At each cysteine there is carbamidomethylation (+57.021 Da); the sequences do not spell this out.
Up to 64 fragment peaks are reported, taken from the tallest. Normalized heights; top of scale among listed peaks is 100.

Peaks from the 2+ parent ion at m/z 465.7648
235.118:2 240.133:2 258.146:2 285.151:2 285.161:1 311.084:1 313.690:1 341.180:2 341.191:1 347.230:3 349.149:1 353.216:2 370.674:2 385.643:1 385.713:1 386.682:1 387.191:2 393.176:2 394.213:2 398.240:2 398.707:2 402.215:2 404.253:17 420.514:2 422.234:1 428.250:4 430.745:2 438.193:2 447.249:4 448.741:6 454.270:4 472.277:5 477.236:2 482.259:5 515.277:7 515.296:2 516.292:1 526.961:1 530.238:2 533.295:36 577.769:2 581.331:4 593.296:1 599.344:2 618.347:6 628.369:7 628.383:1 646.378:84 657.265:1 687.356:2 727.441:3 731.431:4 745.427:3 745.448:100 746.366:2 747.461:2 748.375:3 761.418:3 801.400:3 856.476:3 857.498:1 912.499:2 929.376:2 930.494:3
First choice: GQVLEGTVK [0.99]
Elemental formula: C40H71N11O14 | Theoretical neutral mass: 929.5182 Da | Precursor mass error: -3.4 ppm | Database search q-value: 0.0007 | Protein match: Small ribosomal subunit protein bS1 (D1631_12990, A0A3M7L991) | Protein's organism: Chryseobacterium nematophagum | Residues whose order the peaks leave open: G1-Q2, T7-K9
Fragment ions: 258.146 is y5-H2O++, 347.230 is y3, 387.191 is internal-EGTV, 398.240 is b4, 404.253 is y4, 428.250 is y8-H2O++, 533.295 is y5, 628.369 is y6-H2O, 646.378 is y6, 727.441 is y7-H2O, 745.448 is y7, 856.476 is y8-NH3

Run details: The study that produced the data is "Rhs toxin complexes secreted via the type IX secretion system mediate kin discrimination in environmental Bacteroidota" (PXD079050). Taxonomy: Chryseobacterium nematophagum. Cleaved with trypsin. Instrument = timsTOF HT.